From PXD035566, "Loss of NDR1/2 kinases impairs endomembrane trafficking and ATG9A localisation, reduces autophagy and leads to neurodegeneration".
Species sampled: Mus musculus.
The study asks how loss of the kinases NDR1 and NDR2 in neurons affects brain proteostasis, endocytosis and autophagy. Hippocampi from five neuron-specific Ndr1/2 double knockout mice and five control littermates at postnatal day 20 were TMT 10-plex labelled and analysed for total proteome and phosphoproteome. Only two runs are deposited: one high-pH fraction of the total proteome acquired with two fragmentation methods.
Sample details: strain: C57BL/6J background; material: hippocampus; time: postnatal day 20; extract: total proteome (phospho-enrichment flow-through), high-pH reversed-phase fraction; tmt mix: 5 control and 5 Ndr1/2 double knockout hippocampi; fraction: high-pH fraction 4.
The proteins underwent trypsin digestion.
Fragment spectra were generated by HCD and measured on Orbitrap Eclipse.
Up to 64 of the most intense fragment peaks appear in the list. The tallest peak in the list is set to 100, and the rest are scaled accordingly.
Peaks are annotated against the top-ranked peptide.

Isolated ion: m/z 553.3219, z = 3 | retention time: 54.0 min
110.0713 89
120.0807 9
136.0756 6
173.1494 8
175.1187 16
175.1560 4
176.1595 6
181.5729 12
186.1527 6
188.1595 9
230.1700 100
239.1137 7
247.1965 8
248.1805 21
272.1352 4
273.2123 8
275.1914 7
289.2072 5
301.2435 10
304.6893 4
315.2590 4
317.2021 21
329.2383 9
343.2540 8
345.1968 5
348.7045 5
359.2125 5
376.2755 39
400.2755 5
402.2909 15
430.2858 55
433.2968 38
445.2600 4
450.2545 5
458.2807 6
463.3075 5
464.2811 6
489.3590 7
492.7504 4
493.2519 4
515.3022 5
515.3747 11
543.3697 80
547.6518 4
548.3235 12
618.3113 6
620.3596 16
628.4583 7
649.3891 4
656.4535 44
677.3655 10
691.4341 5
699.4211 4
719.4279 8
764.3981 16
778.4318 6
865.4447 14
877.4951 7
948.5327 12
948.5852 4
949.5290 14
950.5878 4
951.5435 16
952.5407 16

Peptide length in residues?
Peptide length = 11 residues.

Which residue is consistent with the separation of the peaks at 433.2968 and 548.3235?
The residue matching the gap of 115.0267 is aspartate (D), residue mass 115.0269.

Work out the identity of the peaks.
110.0713 is imm(H); 230.1700 is tag ion; 239.1137 is internal-HT; 289.2072 is a1; 317.2021 is b1; 376.2755 is y1; 402.2909 is a2; 430.2858 is b2; 433.2968 is y2; 492.7504 is y7-H2O^2; 493.2519 is y7-H2O^2+i; 515.3747 is a3; 543.3697 is b3; 547.6518 is precursor-NH3^3; 548.3235 is y3; 628.4583 is a4; 656.4535 is b4; 677.3655 is y4; 764.3981 is y5; 865.4447 is y6

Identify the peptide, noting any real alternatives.
1. [+229.1629]-SIIIHTSEDGK[+229.1629] - confident

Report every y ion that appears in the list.
y1, y2, y3, y4, y5 and y6.

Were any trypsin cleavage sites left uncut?
The peptide contains none.

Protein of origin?
Cannabinoid receptor 1 (Cnr1, P47746), residues 317 to 327.